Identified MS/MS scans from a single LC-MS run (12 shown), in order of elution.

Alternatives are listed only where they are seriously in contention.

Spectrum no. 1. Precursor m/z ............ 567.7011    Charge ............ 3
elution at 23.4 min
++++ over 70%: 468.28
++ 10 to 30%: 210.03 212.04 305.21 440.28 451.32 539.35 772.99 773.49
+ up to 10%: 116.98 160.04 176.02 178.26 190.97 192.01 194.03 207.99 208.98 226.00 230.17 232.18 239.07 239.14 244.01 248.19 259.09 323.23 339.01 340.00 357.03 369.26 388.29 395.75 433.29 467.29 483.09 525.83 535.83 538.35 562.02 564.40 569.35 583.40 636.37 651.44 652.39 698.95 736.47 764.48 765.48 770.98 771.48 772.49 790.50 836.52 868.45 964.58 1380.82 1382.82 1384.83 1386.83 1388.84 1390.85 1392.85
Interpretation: [TMTpro]-K[TMTpro]QANSIK[TMTpro] [90%]
Explained intensity: 10%
Species: Mus musculus
Assignments: 305.21 (intact tag) | 369.26 (b1(2+)) | 433.29 (b2(2+)) | 451.32 (y1) | 525.83 (b4(2+)) | 562.02 (p-NH3(3+)) | 564.40 (y2) | 569.35 (b5(2+)) | 651.44 (y3) | 765.48 (y4) | 836.52 (y5) | 964.58 (y6)

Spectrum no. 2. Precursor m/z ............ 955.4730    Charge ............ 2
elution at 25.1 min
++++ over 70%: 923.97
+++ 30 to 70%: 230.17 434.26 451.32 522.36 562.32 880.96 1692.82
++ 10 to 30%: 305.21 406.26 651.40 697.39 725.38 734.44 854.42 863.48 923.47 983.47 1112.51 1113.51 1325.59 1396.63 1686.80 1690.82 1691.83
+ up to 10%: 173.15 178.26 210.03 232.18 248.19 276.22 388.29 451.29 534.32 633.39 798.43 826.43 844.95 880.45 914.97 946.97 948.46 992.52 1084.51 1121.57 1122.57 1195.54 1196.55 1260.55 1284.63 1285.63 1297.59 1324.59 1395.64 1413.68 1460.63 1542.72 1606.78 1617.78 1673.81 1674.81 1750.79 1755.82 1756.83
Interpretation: [TMTpro]-EQYEEEM[Oxidation]EAK[TMTpro] [99%]
Explained intensity: 51%
Species: Mus musculus
Assignments: 305.21 (intact tag) | 406.26 (a1) | 434.26 (b1) | 451.32 (y1) | 522.36 (y2) | 534.32 (a2) | 562.32 (b2) | 633.39 (y3-H2O) | 651.40 (y3) | 697.39 (a3) | 725.38 (b3) | 734.44 (y4-CH4SO) | 798.43 (y4) | 826.43 (a4) | 854.42 (b4) | 863.48 (y5-CH4SO) | 923.47 (p-CH4SO(2+)) | 946.97 (p-NH3(2+)) | 983.47 (b5) | 992.52 (y6-CH4SO) | 1084.51 (a6) | 1112.51 (b6) | 1113.51 (b6 13C) | 1121.57 (y7-CH4SO) | 1122.57 (y7-CH4SO 13C) | 1195.54 (b7-CH4SO) | 1284.63 (y8-CH4SO) | 1285.63 (y8-CH4SO 13C) | 1324.59 (b8-CH4SO)

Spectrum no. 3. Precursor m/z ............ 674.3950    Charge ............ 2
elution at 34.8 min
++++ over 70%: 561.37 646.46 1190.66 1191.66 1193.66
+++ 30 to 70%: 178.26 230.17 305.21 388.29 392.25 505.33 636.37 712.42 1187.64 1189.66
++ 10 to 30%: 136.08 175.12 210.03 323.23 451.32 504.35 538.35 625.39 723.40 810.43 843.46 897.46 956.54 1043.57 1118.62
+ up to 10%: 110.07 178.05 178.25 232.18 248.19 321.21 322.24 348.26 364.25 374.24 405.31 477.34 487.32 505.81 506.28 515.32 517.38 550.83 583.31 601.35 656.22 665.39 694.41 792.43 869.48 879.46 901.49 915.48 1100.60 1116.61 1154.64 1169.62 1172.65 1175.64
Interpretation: [TMTpro]-SLMSSSK[TMTpro] [99%]
Explained intensity: 30%
Species: Mus musculus
Assignments: 305.21 (intact tag) | 364.25 (a1) | 392.25 (b1) | 451.32 (y1) | 477.34 (a2) | 487.32 (b2-H2O) | 505.33 (b2) | 538.35 (y2) | 625.39 (y3) | 636.37 (b3) | 665.39 (p-H2O(2+)) | 694.41 (y4-H2O) | 712.42 (y4) | 723.40 (b4) | 792.43 (b5-H2O) | 810.43 (b5) | 843.46 (y5) | 869.48 (a6) | 879.46 (b6-H2O) | 897.46 (b6) | 956.54 (y6)

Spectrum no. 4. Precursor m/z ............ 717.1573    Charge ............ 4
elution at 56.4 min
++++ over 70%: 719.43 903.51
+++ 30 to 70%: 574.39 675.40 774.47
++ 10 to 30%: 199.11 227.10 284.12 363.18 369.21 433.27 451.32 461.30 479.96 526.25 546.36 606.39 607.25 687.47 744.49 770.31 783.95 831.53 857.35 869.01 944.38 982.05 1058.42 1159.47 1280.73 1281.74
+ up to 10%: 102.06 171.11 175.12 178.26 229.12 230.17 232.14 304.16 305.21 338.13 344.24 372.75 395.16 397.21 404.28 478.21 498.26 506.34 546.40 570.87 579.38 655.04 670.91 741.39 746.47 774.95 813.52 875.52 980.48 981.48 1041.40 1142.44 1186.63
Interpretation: [TMTpro]-QLEVEPEGLEPEAEK[TMTpro]QK[TMTpro] [99%]
Explained intensity: 57%
Species: Mus musculus
Assignments: 102.06 (imm E) | 171.11 (internal GL) | 199.11 (internal EP-CO) | 227.10 (internal EP) | 229.12 (internal EV) | 284.12 (internal PEG) | 305.21 (intact tag) | 397.21 (internal PEGL) | 433.27 (b1) | 451.32 (y1) | 479.96 (y7(3+)) | 506.34 (y3(2+)) | 526.25 (internal PEGLE) | 546.36 (b2) | 570.87 (y4(2+)) | 579.38 (y2) | 606.39 (y5(2+)) | 655.04 (y12(3+)) | 670.91 (y6(2+)) | 675.40 (b3) | 719.43 (y7(2+)) | 746.47 (a4) | 774.47 (b4) | 774.95 (y8-H2O(2+)) | 783.95 (y8(2+)) | 869.01 (y10(2+)) | 875.52 (a5) | 903.51 (b5) | 982.05 (y12(2+)) | 1186.63 (b8)
Likely co-fragmented peptide: [TMTpro]-VGLIGSC[Carbamidomethyl]TNSSYEDMGR, charge 3, m/z 717.35; its peaks: 175.12 (y1) | 232.14 (y2) | 363.18 (y3) | 461.30 (b2) | 478.21 (y4) | 574.39 (b3) | 607.25 (y5) | 687.47 (b4) | 744.49 (b5) | 770.31 (y6) | 831.53 (b6) | 857.35 (y7) | 944.38 (y8) | 1058.42 (y9) | 1159.47 (y10)

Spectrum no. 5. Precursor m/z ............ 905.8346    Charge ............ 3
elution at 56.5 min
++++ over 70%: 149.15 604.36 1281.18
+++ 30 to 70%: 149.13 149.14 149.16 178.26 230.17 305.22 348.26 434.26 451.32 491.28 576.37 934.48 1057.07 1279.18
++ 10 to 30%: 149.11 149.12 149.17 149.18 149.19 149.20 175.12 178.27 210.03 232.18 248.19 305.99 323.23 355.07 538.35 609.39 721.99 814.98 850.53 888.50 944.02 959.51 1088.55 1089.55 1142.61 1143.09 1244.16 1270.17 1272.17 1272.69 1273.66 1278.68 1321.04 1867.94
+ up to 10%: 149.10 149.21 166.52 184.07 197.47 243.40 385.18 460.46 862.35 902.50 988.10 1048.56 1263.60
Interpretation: [TMTpro]-EGLPEEEAPRPQLDLQASK[TMTpro] [99%]
Explained intensity: 24%
Species: Mus musculus
Assignments: 305.22 (intact tag) | 434.26 (b1) | 451.32 (y1) | 491.28 (b2) | 538.35 (y2) | 576.37 (a3) | 604.36 (b3) | 609.39 (y3) | 850.53 (y5) | 959.51 (b6) | 1088.55 (b7) | 1089.55 (b17(2+))

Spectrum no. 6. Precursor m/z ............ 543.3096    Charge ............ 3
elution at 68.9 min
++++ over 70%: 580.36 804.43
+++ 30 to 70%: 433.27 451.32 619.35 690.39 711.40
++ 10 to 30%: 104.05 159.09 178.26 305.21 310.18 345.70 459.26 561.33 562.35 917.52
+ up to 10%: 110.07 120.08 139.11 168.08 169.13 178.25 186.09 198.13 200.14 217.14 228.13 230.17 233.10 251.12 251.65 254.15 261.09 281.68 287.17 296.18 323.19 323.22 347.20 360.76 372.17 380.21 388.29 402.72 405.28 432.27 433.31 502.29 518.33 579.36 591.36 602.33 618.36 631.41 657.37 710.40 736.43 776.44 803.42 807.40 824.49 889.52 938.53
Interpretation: [TMTpro]-QWANLMEK[TMTpro] [99%]
Explained intensity: 73%
Species: Mus musculus
Assignments: 104.05 (imm M) | 159.09 (imm W) | 186.09 (internal AN) | 200.14 (internal NL-CO) | 228.13 (internal NL) | 233.10 (internal ME-CO) | 261.09 (internal ME) | 281.68 (y2-H2O(2+)) | 305.21 (intact tag) | 347.20 (y3-H2O(2+)) | 372.17 (internal WAN) | 405.28 (a1) | 433.27 (b1) | 433.31 (y1-H2O) | 451.32 (y1) | 562.35 (y2-H2O) | 580.36 (y2) | 591.36 (a2) | 602.33 (b2-NH3) | 619.35 (b2) | 690.39 (b3) | 711.40 (y3) | 776.44 (a4) | 804.43 (b4) | 824.49 (y4) | 889.52 (a5) | 917.52 (b5) | 938.53 (y5)

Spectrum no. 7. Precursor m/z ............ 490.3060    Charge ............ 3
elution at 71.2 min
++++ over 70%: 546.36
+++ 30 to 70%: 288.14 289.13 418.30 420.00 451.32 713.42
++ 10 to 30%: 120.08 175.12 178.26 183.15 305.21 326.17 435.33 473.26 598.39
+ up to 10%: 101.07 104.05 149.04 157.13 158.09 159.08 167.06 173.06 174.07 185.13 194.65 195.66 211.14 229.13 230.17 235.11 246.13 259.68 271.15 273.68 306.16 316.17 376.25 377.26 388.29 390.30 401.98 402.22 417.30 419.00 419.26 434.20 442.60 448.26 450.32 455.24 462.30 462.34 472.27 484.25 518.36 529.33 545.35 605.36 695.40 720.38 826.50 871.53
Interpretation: [TMTpro]-LQPLDFK[TMTpro] [99%]
Explained intensity: 49%
Assignments: 101.07 (imm Q) | 120.08 (imm F) | 183.15 (internal PL-CO) | 211.14 (internal PL) | 305.21 (intact tag) | 326.17 (internal PLD) | 390.30 (a1) | 418.30 (b1) | 451.32 (y1) | 518.36 (a2) | 529.33 (b2-NH3) | 546.36 (b2) | 598.39 (y2) | 695.40 (y3-H2O) | 713.42 (y3) | 826.50 (y4) | 871.53 (b5)

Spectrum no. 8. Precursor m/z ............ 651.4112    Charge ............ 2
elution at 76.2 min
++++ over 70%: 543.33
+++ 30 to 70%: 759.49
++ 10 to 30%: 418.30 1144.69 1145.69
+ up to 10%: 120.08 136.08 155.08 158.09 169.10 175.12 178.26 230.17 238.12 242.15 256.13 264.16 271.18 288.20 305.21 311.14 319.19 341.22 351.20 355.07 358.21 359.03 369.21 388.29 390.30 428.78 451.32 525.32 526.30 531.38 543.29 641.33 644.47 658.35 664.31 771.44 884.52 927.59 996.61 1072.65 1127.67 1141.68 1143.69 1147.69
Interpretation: [TMTpro]-LLIDPASLR [99%]
Explained intensity: 70%
Species: Mus musculus
Assignments: 158.09 (y1-NH3) | 169.10 (internal PA) | 175.12 (y1) | 238.12 (internal PAS-H2O) | 256.13 (internal PAS) | 271.18 (y2-NH3) | 288.20 (y2) | 305.21 (intact tag) | 358.21 (y3-NH3) | 369.21 (internal PASL) | 390.30 (a1) | 418.30 (b1) | 525.32 (y5-H2O) | 526.30 (y5-NH3) | 531.38 (b2) | 543.33 (y5) | 641.33 (y6-NH3) | 644.47 (b3) | 658.35 (y6) | 759.49 (b4) | 771.44 (y7) | 884.52 (y8) | 927.59 (b6) | 996.61 (b7-H2O)

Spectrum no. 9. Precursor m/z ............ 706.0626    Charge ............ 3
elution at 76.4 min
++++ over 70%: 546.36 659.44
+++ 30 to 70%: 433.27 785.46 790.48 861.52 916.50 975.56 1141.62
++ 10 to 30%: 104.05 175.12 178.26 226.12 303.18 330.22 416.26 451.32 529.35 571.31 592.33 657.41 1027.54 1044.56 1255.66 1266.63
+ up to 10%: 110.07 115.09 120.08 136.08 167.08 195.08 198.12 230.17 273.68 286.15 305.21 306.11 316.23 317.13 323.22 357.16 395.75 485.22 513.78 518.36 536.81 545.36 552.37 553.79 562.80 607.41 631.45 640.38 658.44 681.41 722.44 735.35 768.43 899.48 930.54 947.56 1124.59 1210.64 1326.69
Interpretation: [TMTpro]-QLIMANPQMQQLIQR [99%]
Explained intensity: 78%
Assignments: 104.05 (imm M) | 175.12 (y1) | 198.12 (internal PQ-CO) | 226.12 (internal PQ) | 286.15 (y2-NH3) | 303.18 (y2) | 305.21 (intact tag) | 317.13 (internal MAN) | 357.16 (internal PQM) | 416.26 (y3) | 433.27 (b1) | 485.22 (internal PQMQ) | 518.36 (a2) | 529.35 (y4) | 546.36 (b2) | 562.80 (y9-NH3(2+)) | 571.31 (y9(2+)) | 631.45 (a3) | 640.38 (y5-NH3) | 657.41 (y5) | 659.44 (b3) | 768.43 (y6-NH3) | 785.46 (y6) | 790.48 (b4) | 861.52 (b5) | 899.48 (y7-NH3) | 916.50 (y7) | 947.56 (a6) | 975.56 (b6) | 1027.54 (y8-NH3) | 1044.56 (y8) | 1124.59 (y9-NH3) | 1141.62 (y9) | 1255.66 (y10) | 1326.69 (y11)

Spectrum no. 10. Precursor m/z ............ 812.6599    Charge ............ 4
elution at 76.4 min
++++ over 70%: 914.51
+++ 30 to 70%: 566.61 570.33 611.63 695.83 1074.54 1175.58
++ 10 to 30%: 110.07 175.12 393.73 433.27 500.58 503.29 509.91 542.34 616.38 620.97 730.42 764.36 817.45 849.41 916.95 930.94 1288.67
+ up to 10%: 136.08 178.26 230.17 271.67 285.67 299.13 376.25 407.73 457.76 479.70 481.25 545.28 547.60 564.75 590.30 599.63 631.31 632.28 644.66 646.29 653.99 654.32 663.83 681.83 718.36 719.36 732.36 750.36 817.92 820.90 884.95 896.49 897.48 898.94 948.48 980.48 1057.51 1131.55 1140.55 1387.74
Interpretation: [TMTpro]-AGHPFM[Oxidation]WNEHLGYVLTC[Carbamidomethyl]PSNLGTGLR [99%]
Explained intensity: 75%
Species: Mus musculus
Assignments: 110.07 (imm H) | 136.08 (imm Y) | 175.12 (y1) | 285.67 (b3(2+)) | 299.13 (internal PSN) | 376.25 (b1) | 407.73 (b5(2+)) | 433.27 (b2) | 457.76 (y9(2+)) | 481.25 (b6(2+)) | 503.29 (y5) | 509.91 (b10(3+)) | 542.34 (a3) | 547.60 (b11(3+)) | 566.61 (b12(3+)) | 570.33 (b3) | 616.38 (y6) | 620.97 (b13(3+)) | 631.31 (b8(2+)) | 653.99 (b14(3+)) | 654.32 (b14(3+) 13C) | 695.83 (b9(2+)) | 730.42 (y7) | 764.36 (b10(2+)) | 817.45 (y8) | 820.90 (b11(2+)) | 849.41 (b12(2+)) | 896.49 (y9-H2O) | 897.48 (y9-NH3) | 914.51 (y9) | 930.94 (b13(2+)) | 980.48 (b14(2+)) | 1057.51 (y10-NH3) | 1074.54 (y10) | 1175.58 (y11) | 1288.67 (y12) | 1387.74 (y13)

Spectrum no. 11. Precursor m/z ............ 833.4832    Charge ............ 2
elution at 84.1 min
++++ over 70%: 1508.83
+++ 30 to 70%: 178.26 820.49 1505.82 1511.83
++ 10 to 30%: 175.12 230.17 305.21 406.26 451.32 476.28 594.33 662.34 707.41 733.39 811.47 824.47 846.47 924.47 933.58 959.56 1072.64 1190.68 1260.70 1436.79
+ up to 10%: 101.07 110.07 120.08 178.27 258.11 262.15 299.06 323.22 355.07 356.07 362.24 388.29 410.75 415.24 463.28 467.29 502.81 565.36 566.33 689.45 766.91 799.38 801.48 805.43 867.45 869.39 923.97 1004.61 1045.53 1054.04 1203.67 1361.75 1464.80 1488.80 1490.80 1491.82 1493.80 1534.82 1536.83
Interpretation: [TMTpro]-TGMILLAGEITSR [99%]
Explained intensity: 39%
Species: Mus musculus
Assignments: 175.12 (y1) | 258.11 (internal AGE) | 262.15 (y2) | 305.21 (intact tag) | 406.26 (b1) | 415.24 (internal GMIL) | 463.28 (b2) | 476.28 (y4) | 566.33 (a3) | 594.33 (b3) | 662.34 (y6) | 707.41 (b4) | 733.39 (y7) | 820.49 (b5) | 824.47 (p-H2O(2+)) | 846.47 (y8) | 933.58 (b6) | 959.56 (y9) | 1004.61 (b7) | 1072.64 (y10) | 1190.68 (b9) | 1203.67 (y11) | 1260.70 (y12)

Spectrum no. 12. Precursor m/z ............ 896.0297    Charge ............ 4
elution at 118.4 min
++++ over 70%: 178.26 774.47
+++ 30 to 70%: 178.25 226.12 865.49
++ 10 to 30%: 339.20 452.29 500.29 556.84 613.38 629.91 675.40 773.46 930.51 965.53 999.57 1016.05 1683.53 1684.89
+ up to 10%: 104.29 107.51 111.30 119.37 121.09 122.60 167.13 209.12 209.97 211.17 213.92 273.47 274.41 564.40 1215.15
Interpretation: [TMTpro]-IAEGVPQLLIVLTAEPSGDDVRGPSVVLK[TMTpro] [90%]
Explained intensity: 40%
Species: Mus musculus
Assignments: 339.20 (internal PQL) | 452.29 (internal PQLL) | 564.40 (y2) | 629.91 (y9(2+)) | 675.40 (b4) | 774.47 (b5) | 865.49 (y14(2+)) | 965.53 (y16(2+)) | 999.57 (b7) | 1016.05 (y17(2+))

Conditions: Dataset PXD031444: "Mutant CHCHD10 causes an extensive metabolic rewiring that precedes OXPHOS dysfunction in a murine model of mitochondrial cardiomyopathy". Organism: Mus musculus. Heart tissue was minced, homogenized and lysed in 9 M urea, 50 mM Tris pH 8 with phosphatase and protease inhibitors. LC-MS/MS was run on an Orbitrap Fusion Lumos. Conditions of this sample: material: heart. The proteins underwent trypsin digestion. Setup: Orbitrap Fusion Lumos, HCD.